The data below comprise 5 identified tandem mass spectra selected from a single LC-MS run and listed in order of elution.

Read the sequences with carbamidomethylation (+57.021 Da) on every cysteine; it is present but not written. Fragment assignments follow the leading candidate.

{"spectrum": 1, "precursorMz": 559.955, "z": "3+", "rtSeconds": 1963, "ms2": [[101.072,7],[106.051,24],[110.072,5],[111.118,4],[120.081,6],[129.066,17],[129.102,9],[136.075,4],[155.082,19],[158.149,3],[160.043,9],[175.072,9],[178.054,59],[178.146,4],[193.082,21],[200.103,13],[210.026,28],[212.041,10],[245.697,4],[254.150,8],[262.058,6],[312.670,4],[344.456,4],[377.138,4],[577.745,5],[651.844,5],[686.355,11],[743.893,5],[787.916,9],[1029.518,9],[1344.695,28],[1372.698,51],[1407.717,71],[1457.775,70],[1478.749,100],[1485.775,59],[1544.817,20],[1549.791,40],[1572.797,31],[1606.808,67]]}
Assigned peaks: 101.072 is a2; 106.051 is y1; 120.081 is Imm-F; 129.066 is b2; 155.082 is PG internal; 175.072 is y2-H2O; 193.082 is y2; 200.103 is b3; 254.150 is PGV internal; 1344.695 is a14; 1372.698 is b14; 1407.717 is y13; 1457.775 is a15; 1478.749 is y14; 1485.775 is b15; 1544.817 is a16; 1549.791 is y15; 1572.797 is b16; 1606.808 is y16
Call: AGAAGSRMNFRPGVLSS
Posterior probability: 0.90

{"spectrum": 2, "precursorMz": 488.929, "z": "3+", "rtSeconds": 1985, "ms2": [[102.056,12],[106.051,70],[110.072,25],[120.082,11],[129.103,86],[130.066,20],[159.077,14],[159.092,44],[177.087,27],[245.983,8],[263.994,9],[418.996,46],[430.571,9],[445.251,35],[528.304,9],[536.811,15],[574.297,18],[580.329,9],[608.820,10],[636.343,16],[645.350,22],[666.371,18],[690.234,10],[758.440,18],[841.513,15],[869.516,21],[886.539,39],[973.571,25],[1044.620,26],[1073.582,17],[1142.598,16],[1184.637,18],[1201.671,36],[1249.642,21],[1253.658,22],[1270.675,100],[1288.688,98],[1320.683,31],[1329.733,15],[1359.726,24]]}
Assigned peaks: 102.056 is Imm-E; 106.051 is y1; 110.072 is Imm-H; 159.077 is y2-H2O; 159.092 is Imm-W; 177.087 is y2; 528.304 is b8-NH3^2; 536.811 is b8^2; 636.343 is b10-NH3^2; 869.516 is b7-NH3; 886.539 is b7; 1184.637 is b9-NH3; 1201.671 is b9; 1270.675 is b10-H2O; 1288.688 is b10; 1359.726 is b11
Call: KITHRIHWESAS
Posterior probability: 0.90

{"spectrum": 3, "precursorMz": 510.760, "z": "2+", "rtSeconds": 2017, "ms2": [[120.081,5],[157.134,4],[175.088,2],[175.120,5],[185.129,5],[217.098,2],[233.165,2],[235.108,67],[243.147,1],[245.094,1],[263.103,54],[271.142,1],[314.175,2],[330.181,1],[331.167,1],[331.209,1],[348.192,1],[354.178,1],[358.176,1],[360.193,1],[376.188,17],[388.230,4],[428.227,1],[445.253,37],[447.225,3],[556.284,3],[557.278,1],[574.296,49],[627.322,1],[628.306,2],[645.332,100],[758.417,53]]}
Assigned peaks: 120.081 is Imm-F; 157.134 is LA-CO internal; 175.120 is y1; 185.129 is LA internal; 235.108 is a2; 245.094 is b2-H2O; 263.103 is b2; 271.142 is GGGV internal; 331.209 is y3; 348.192 is a3; 358.176 is b3-H2O; 376.188 is b3; 388.230 is y4; 428.227 is y5-NH3; 445.253 is y5; 447.225 is b4; 556.284 is y6-H2O; 574.296 is y6; 627.322 is y7-H2O; 628.306 is y7-NH3; 645.332 is y7; 758.417 is y8
Call: DFLAEGGGVR
Posterior probability: 0.99

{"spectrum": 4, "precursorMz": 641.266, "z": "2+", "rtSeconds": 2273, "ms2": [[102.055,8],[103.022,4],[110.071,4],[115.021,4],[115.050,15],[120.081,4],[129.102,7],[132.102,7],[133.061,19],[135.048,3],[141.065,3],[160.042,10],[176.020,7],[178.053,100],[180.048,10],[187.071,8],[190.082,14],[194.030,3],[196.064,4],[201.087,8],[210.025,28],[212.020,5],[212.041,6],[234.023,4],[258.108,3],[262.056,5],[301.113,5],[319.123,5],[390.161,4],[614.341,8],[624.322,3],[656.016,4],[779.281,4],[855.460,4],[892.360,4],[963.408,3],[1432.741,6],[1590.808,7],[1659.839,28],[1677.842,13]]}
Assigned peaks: 102.055 is Imm-E; 115.050 is y2-H2O; 120.081 is Imm-F; 133.061 is y2; 187.071 is b2; 190.082 is y3; 301.113 is y4-H2O; 319.123 is y4; 390.161 is y5; 779.281 is b8; 892.360 is b9; 963.408 is b10
Call: ADSGEGDFLAEGGG
Posterior probability: 0.90

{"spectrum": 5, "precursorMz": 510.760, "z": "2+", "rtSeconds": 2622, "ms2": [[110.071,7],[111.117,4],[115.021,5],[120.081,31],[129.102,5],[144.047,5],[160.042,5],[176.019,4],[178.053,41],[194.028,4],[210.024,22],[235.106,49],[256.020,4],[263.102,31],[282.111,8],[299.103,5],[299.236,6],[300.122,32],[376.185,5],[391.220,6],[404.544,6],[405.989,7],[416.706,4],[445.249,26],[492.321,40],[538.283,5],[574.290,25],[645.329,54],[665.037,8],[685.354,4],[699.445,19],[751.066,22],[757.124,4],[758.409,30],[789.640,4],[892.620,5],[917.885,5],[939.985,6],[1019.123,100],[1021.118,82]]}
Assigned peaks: 120.081 is Imm-F; 235.106 is a2; 263.102 is b2; 376.185 is b3; 445.249 is y5; 574.290 is y6; 645.329 is y7; 758.409 is y8
Call: DFLAEGGGVR
Posterior probability: 0.90

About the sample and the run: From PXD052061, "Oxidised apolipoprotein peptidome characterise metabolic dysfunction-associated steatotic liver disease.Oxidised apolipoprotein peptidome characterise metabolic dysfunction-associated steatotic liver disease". Sample: Homo sapiens. Conditions of this sample: material: serum. Prep note: protease digestion skipped. Data acquired on Q Exactive.